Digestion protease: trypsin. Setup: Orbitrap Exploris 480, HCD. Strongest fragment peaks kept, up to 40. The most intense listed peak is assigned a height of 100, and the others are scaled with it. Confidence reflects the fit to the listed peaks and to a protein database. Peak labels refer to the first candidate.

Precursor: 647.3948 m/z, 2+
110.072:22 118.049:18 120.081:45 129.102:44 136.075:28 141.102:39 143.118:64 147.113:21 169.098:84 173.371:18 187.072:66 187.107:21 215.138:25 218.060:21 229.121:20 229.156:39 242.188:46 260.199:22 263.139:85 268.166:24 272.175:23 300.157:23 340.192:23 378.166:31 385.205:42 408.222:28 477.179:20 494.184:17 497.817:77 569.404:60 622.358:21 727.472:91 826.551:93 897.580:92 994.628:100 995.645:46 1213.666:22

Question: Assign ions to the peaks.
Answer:
- y1-H2O, 129.102
- int PA-CO, 141.102
- y1, 147.113
- int PA, 169.098
- b2, 187.072
- y2-H2O, 242.188
- y2, 260.199
- int PAV, 268.166
- b3, 300.157
- y10(2+), 497.817
- y5, 569.404
- y7, 727.472
- y8, 826.551
- y9, 897.580
- y10, 994.628

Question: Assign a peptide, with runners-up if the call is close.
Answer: DALPAVGTPVIIK (high, 99%)

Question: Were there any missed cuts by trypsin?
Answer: No missed cleavages.

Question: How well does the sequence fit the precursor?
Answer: m/z (calc) = 647.3925; error = +3.6 ppm.

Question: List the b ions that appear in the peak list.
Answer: b2 and b3.